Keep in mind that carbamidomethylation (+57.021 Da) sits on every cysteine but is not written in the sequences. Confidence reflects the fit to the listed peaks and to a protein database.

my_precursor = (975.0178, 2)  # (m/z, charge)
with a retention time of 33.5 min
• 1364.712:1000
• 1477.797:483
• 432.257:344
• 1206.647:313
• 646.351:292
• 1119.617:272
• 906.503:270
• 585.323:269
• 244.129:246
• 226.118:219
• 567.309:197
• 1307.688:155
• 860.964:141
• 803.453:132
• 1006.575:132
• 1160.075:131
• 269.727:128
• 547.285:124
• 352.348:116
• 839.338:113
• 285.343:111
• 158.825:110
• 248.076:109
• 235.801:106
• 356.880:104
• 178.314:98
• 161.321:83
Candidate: LDDKLGTSNVFIVDKER
Chance of being right: 0.99
Competing matches: none
Modifications: none | Calculated mass: 1948.0266 Da | Mass error: -2.8 ppm | Explained intensity: 73% | Backbone bonds with an ion: 11 of 16 | Protein match: Uncharacterized protein (Fjoh_1662, A5FJB9) | Species: Flavobacterium johnsoniae
Peak labels: 432.257 is y_3 | 547.285 is y_4 | 646.351 is y_5 | 906.503 is y_7 | 1119.617 is y_9 | 1206.647 is y_10 | 1307.688 is y_11 | 1364.712 is y_12 | 1477.797 is y_13 | 803.453 is y_14(2+) | 860.964 is y_15(2+) | 585.323 is b_5 | 567.309 is b_5-H2O | 244.129 is internal DK

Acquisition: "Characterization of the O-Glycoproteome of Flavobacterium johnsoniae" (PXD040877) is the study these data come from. Sample source (organism): Flavobacterium johnsoniae UW101. Recorded for this sample: strain: UW101; extract: SDS-PAGE gel bands, trypsin digest. The proteins were cleaved with trypsin. Acquisition instrument: Orbitrap Fusion Lumos.